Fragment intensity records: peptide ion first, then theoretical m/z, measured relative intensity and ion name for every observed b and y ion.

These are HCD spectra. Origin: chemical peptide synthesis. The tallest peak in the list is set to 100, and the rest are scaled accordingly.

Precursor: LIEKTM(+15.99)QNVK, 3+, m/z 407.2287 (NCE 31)
'147.113' '96' y1;
'227.175' '24' b2;
'246.181' '20' y2;
'360.224' '23' y3;
'368.687' '4' y6++;
'432.734' '99' y7++;
'497.255' '99' y8++;
'537.287' '7' b9++;
'553.797' '77' y9++;
'635.318' '29' y5;
'736.366' '100' y6;
'864.461' '29' y7;
'993.503' '11' y8

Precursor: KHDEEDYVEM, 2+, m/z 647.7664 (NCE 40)
'150.058' '100' y1;
'266.161' '35' b2;
'279.101' '9' y2;
'377.654' '16' b6++;
'381.188' '16' b3;
'510.231' '12' b4;
'639.273' '21' b5;
'754.300' '56' b6;
'917.364' '49' b7;
'1016.432' '8' b8

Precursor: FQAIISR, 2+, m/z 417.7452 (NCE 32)
'175.119' '28' y1;
'262.151' '9' y2;
'276.134' '19' b2;
'347.171' '7' b3;
'375.235' '15' y3;
'488.319' '20' y4;
'559.356' '100' y5;
'687.415' '15' y6

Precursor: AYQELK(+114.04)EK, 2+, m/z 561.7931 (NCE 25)
'147.113' '9' y1;
'235.108' '41' b2;
'276.155' '12' y2;
'363.166' '25' b3;
'444.743' '59' y6++;
'492.209' '18' b4;
'518.293' '33' y3;
'526.275' '40' y7++;
'605.293' '9' b5;
'631.377' '38' y4;
'760.420' '81' y5;
'847.431' '6' b6;
'888.479' '100' y6;
'976.473' '6' b7;
'1051.542' '3' y7

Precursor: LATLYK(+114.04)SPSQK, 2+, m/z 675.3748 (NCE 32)
'147.113' '8' y1;
'185.128' '36' b2;
'275.171' '6' y2;
'286.176' '41' b3;
'362.203' '10' y3;
'394.717' '2' y6++;
'399.260' '5' b4;
'459.256' '65' y4;
'476.248' '23' y7++;
'532.790' '9' y8++;
'546.288' '75' y5;
'562.324' '2' b5;
'583.314' '7' y9++;
'618.833' '4' y10++;
'788.426' '63' y6;
'804.461' '4' b6;
'891.493' '2' b7;
'951.489' '100' y7;
'1064.573' '30' y8;
'1165.621' '25' y9;
'1236.658' '7' y10

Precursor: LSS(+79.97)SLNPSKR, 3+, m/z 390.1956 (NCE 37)
'175.119' '44' y1;
'201.123' '5' b2;
'244.153' '10' y4++;
'301.174' '3' y5++;
'303.214' '5' y2;
'390.246' '22' y3;
'401.233' '2' y7++;
'487.299' '100' y4;
'601.342' '48' y5;
'714.426' '14' y6;
'801.458' '6' y7

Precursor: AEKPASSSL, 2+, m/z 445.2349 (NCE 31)
'132.102' '100' y1;
'201.087' '29' b2;
'219.134' '75' y2;
'292.656' '2' b6++;
'306.166' '2' y3;
'329.182' '6' b3;
'426.235' '11' b4;
'497.272' '10' b5;
'561.288' '27' y6;
'584.304' '17' b6;
'671.336' '23' b7;
'689.383' '59' y7;
'758.368' '20' b8;
'818.425' '8' y8

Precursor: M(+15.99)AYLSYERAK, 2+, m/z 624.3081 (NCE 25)
'147.113' '8' y1;
'218.150' '5' y2;
'219.080' '59' b2;
'374.251' '15' y3;
'377.198' '1' y6++;
'382.143' '98' b3;
'433.740' '2' y7++;
'495.227' '17' b4;
'503.294' '12' y4;
'515.272' '33' y8++;
'515.737' '3' b8++;
'550.790' '5' y9++;
'551.255' '5' b9++;
'582.259' '7' b5;
'666.357' '31' y5;
'753.389' '100' y6;
'866.473' '73' y7;
'874.365' '2' b7;
'1029.536' '44' y8;
'1100.573' '7' y9;
'1101.503' '4' b9